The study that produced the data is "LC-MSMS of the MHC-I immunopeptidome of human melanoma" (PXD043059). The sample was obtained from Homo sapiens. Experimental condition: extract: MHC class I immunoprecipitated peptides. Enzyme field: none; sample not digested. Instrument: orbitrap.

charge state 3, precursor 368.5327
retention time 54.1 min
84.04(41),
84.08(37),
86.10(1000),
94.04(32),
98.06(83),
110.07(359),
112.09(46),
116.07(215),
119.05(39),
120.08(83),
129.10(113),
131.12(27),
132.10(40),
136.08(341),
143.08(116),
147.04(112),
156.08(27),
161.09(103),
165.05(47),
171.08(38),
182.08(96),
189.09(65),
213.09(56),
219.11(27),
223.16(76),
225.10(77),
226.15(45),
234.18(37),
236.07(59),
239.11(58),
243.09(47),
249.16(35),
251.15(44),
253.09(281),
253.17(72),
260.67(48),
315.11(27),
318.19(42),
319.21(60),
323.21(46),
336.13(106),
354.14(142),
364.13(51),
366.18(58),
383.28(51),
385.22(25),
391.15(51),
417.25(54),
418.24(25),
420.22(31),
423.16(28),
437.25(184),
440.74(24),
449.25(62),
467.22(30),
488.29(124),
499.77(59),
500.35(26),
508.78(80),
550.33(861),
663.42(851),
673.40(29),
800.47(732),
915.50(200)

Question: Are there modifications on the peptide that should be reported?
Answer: No modification to report.

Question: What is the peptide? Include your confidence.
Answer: STDHIIRVY
Estimated probability: 99%

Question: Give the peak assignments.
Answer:
* 182.08 = y1
* 437.25 = y3
* 550.33 = y4
* 663.42 = y5
* 800.47 = y6
* 915.50 = y7
* 508.78 = y8²⁺
* 189.09 = b2
* 420.22 = y3-NH3
* 449.25 = y7-H2O²⁺
* 499.77 = y8-H2O²⁺
* 171.08 = b2-H2O
* 423.16 = b4-H2O
* 161.09 = a2
* 223.16 = int. HI-CO
* 225.10 = int. DH-CO
* 251.15 = int. HI
* 253.09 = int. DH
* 336.13 = int. TDH-H2O
* 354.14 = int. TDH
* 366.18 = int. DHI
* 383.28 = int. IIR
* 467.22 = int. TDHI
* 86.10 = imm(L/I)
* 110.07 = imm(H)
* 112.09 = imm(R-NH3)
* 136.08 = imm(Y)

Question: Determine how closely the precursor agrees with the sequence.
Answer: The mass error is -0.8 ppm, as the calculated m/z is 368.5330.